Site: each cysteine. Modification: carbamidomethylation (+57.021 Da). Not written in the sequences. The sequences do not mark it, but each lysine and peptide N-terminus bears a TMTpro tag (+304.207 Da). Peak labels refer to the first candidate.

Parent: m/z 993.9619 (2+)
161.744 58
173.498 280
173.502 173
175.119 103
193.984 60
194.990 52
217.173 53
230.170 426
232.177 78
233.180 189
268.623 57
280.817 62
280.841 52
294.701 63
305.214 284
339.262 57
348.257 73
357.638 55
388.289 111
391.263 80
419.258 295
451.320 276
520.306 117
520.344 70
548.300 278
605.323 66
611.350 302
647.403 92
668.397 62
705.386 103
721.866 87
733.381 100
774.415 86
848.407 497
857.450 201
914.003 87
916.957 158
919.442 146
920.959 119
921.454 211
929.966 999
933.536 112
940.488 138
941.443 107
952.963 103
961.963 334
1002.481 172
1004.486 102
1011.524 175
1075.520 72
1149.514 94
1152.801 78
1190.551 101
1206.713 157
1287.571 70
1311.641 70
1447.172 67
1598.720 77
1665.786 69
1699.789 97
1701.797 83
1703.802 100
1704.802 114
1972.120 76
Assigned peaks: 451.320 is y1 +K | 611.350 is y2 +C | 774.415 is y3 +Y | 921.454 is y4 +M(ox) | 419.258 is b1 +N | 548.300 is b2 +E | 605.323 is b3 +G | 733.381 is b4 +Q | 848.407 is b5 +D | 919.442 is b6 +A | 857.450 is y4-CH4SO | 1004.486 is y5-CH4SO | 1075.520 is y6-CH4SO | 1190.551 is y7-CH4SO | 1002.481 is b7-CH4SO | 1149.514 is b8-CH4SO | 391.263 is a1 | 520.306 is a2 | 705.386 is a4 | 961.963 is parent-CH4SO++ | 305.214 is whole tag
Peptide call: NEGQDAM(ox)M(ox)YCK
Confidence in the match: 0.99
Molecular formula: C69[13C]14H133N17[15N]4O28S3; Calculated mass: 1985.9142 Da; Mass error: -2.5 ppm; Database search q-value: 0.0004

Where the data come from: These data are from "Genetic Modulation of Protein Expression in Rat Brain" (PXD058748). Material from Rattus norvegicus was analysed. Recorded for this sample: material: whole brain. The proteins were cleaved with trypsin. The instrument was Orbitrap Fusion, and the fragmentation method was HCD.